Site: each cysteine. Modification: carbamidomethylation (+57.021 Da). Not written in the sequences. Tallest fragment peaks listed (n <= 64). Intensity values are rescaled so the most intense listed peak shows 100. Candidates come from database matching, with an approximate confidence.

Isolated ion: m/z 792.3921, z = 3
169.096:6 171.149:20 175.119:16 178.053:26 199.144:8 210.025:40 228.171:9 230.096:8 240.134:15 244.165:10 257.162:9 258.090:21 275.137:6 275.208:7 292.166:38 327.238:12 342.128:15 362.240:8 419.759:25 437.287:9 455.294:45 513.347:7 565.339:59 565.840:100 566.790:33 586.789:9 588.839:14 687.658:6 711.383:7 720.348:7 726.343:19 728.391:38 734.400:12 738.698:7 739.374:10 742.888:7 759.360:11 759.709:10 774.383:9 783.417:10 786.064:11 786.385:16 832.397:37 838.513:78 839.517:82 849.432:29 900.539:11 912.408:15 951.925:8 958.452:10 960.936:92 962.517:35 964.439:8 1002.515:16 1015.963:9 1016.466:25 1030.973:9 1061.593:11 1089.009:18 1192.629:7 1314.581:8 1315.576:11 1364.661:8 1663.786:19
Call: VVKQPCPSDGDMVIDEDKSKK [secure, 99%]
Modifications: only the fixed ones | Calculated mass: 2374.1508 Da | Mass error: +1.5 ppm | Intensity explained: 38% | Protein match: PC4 and SFRS1-interacting protein (Psip1, Q99JF8)
Annotation: 171.149: a2 | 199.144: b2 | 275.208: y2 | 327.238: b3 | 362.240: y3 | 437.287: b4-H2O | 455.294: b4 | 726.343: y19+++ | 734.400: y6 | 759.360: y20+++ | 786.385: parent-H2O+++ | 832.397: y15++ | 849.432: y7 | 912.408: y16++ | 951.925: y17-H2O++ | 960.936: y17++ | 962.517: y8 | 1015.963: y18-H2O++ | 1016.466: y18-NH3++ | 1061.593: y9 | 1089.009: y19++ | 1192.629: y10 | 1314.581: b12 | 1315.576: b12 isotope | 1364.661: y12 | 1663.786: y15

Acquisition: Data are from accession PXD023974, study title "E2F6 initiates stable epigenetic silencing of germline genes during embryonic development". The material is from Mus musculus. The study asks how the transcription factor E2F6, a PRC1.6 subunit, targets DNA methylation silencing to germline genes in early mouse embryonic development. For the proteomics part, anti-HA immunoprecipitations from nuclear extracts of mouse embryonic stem cells stably expressing 3xHA-E2F6 were compared with immunoprecipitations from untransfected control cells to identify E2F6 interaction partners. The sample: strain: E14TG2a embryonic stem cells; material: nuclear extract; genotype: 3xHA-E2F6 expressing; treatment: anti-HA immunoprecipitation. Instrument | Q Exactive Plus.